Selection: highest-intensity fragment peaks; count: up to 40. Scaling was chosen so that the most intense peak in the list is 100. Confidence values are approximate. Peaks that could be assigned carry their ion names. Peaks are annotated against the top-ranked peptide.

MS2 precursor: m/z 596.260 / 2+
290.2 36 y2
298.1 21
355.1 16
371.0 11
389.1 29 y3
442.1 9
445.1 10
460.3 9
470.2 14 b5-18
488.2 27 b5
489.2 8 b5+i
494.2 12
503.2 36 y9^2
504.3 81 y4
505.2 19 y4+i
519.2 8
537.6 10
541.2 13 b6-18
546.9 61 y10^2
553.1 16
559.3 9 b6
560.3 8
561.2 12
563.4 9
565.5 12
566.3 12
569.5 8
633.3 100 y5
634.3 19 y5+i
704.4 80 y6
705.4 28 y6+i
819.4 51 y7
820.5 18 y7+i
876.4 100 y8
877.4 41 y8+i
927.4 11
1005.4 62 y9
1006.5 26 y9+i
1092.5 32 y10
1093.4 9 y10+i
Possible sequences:
- VSEGDAEDVDR	firm
PTMs: none
Molecular formula: C46H74N14O23
Calculated monoisotopic mass: 1190.5051 Da
Share of listed intensity explained: 82%
Backbone bonds with an ion: 9 of 10
Source protein: Aldehyde dehydrogenase domain-containing protein (CFC21_102154, A0A9R1M4R5)
Residues the ladder does not order: D10-R11

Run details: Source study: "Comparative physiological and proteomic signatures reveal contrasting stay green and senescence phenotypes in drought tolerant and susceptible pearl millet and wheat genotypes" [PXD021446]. Species listed for the study: Triticum aestivum and [Pennisetum] glaucum subsp. monodii. Recorded for this sample: extract: total protein, SDS-PAGE pre-fractionated, in-gel tryptic digest. Digestion protease: trypsin. The spectra come from LTQ Orbitrap Elite, and fragmentation was by CID. Fragment masses are of low resolution, good to about 0.5 m/z.